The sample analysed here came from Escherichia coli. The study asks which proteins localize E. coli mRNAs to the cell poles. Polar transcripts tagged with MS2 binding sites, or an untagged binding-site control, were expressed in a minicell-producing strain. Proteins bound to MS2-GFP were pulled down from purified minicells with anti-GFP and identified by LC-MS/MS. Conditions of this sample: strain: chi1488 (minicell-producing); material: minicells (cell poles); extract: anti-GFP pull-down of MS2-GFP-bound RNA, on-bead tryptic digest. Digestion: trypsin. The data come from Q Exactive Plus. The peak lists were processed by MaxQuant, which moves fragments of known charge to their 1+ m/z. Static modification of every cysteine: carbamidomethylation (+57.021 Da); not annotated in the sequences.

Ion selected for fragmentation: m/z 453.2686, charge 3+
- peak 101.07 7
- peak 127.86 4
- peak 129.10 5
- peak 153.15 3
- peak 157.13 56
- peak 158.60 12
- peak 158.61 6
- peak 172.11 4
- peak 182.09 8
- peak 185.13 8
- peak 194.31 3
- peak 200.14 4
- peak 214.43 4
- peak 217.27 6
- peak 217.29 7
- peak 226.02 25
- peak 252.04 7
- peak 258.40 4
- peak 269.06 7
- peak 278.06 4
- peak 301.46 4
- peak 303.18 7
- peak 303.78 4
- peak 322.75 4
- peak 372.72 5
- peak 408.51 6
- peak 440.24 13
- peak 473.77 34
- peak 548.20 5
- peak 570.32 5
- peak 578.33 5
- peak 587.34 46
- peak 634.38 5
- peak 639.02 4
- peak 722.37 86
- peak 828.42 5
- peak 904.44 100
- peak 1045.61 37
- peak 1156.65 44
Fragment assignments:
y7^2 372.72
y9^2 473.77
y10 1045.61
y11^2 587.34
b2 185.13
y11-17 1156.65
y11-18^2 578.33
a2 157.13
imm(Q) 101.07
Candidate: AIQVTTGAKKANR
Estimated probability: 90%
Could also be: none
Mods: none | Calculated mass: 1356.7837 Da | Error: +0.2 ppm | Intensity explained: 40% | Protein: Large ribosomal subunit protein uL3 (rplC, P60440) | Precursor neutral mass: 1356.784 Da | Residues the ladder does not order: A1-I2, G7-R13